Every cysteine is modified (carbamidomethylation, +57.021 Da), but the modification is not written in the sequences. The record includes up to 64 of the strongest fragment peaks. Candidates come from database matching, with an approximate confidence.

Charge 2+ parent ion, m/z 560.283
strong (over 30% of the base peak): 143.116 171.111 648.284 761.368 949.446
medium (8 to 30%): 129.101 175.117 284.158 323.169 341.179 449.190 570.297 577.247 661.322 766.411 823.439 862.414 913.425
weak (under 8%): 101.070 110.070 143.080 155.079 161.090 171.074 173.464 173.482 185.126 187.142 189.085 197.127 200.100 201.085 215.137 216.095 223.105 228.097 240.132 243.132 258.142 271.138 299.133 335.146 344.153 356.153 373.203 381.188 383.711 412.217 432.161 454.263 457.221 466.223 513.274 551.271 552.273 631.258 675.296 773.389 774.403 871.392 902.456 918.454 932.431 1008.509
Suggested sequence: AVSTIAQNCR
Match confidence: high
Other possibilities: none in contention
PTMs: only the fixed ones
Monoisotopic mass: 1118.5502 Da
Matched intensity: 70%
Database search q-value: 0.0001
Observed mass: 1118.551 Da
Peak labels:
mz,ion
648.284,y5+
949.446,y8+
143.116,a2+
171.111,b2+
761.368,y6+
577.247,y4+
862.414,y7+
341.179,b4-H2O+
449.190,y3+
175.117,y1+
215.137,int. TI
171.074,int. ST-H2O
258.142,b3+
187.142,int. TI-CO
454.263,b5-H2O+
240.132,b3-H2O+
631.258,y5-NH3+
161.090,int. ST-CO
189.085,int. ST
197.127,int. TI-H2O
373.203,int. STIA
185.126,int. IA
335.146,y2+
381.188,y6++
466.223,y8-H2O++
200.100,int. AQ
551.271,p-H2O++
432.161,y3-NH3+
101.070,Q immonium

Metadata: Sampled organism(s): Labeo rohita. Experimental condition: material: intestine tissue; treatment: vehicle (PBS injection); time: 48 hours post infection. The proteins were cleaved with trypsin. Instrument = Orbitrap Fusion; fragmentation = HCD.